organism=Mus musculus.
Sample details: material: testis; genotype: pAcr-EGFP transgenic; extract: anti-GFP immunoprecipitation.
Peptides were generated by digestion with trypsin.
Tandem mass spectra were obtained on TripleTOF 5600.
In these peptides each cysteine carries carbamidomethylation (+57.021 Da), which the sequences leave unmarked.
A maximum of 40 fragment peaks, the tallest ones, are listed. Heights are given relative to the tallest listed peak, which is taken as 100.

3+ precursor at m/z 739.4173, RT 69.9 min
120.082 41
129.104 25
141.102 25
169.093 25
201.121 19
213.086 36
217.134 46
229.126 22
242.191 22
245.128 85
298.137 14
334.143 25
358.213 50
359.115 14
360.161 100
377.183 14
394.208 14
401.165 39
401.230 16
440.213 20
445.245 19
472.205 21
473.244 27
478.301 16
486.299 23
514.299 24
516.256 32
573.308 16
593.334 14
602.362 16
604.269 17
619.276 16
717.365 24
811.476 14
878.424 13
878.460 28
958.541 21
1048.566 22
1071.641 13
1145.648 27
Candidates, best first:
#1 LKPFIPDFIPAVGDIDAFLK [0.90]
Mods: none
Elemental formula: C109H166N22O27
Theoretical neutral mass: 2215.2293 Da
Matched intensity: 37%
Cleavages seen: 9 of 19
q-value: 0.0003
Protein match: Intraflagellar transport protein 46 homolog (Ift46, Q9DB07)
Location: 96-115
Taxon: Mus musculus
Observed mass: 2215.230 Da
Residues whose order the peaks leave open: L1-K2, P3-F4, I5-D7, A11-V12, G13-I15, A17-K20
Matched peaks: 358.21 (internal PFI), 120.08 (imm F), 401.17 (internal GDID), 878.46 (y8), 129.10 (y1-H2O), 717.37 (internal PFIPDF), 486.30 (b4), 1048.57 (y10), 242.19 (b2), 958.54 (b8), 440.21 (internal PAVGD), 478.30 (y4), 573.31 (y11^2), 593.33 (y5), 811.48 (b7), 1071.64 (b9)